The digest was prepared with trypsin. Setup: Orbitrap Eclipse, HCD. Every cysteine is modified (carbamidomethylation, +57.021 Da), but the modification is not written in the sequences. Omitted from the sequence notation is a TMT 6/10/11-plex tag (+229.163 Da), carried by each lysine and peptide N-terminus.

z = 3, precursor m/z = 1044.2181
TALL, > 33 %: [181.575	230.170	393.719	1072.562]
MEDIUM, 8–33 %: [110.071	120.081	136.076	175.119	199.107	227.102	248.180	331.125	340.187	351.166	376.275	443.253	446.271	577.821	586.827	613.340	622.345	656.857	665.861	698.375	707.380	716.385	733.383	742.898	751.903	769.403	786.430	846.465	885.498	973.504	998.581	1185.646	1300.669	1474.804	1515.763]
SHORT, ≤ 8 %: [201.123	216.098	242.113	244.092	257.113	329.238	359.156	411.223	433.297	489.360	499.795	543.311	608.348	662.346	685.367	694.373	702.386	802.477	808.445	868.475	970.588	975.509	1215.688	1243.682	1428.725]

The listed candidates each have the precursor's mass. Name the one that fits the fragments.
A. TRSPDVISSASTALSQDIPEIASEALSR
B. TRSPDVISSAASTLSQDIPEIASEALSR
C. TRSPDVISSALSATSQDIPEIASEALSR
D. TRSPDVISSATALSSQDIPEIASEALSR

It's A: TRSPDVISSASTALSQDIPEIASEALSR. Matching b and y ions: 26 for A, 24 for B, 23 for C and 23 for D.

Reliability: very high, 99%
Ion assignments:
- y1, 175.12
- internal PE-28, 199.11
- internal IS, 201.12
- internal SQ, 216.10
- internal PE, 227.10
- whole tag, 230.17
- internal QD, 244.09
- internal SQD, 331.13
- internal IPE, 340.19
- internal ASEA, 359.16
- b5^2+, 393.72
- internal PEIA, 411.22
- b6^2+, 443.25
- y4, 446.27
- b7^2+, 499.80
- b8^2+, 543.31
- b9-18^2+, 577.82
- b9^2+, 586.83
- b10-18^2+, 613.34
- b10^2+, 622.35
- b11-18^2+, 656.86
- y6, 662.35
- b11^2+, 665.86
- b12-18^2+, 707.38
- b12^2+, 716.39
- y7, 733.38
- b13-18^2+, 742.90
- b13^2+, 751.90
- b5-17, 769.40
- b5, 786.43
- b14^2+, 808.45
- y8, 846.47
- b6-17, 868.48
- b6, 885.50
- a7, 970.59
- b17^2+, 973.50
- y9, 975.51
- b7, 998.58
- y10, 1072.56
- y11, 1185.65
- a10, 1215.69
- b10, 1243.68
- y12, 1300.67
- y13, 1428.73
- y14, 1515.76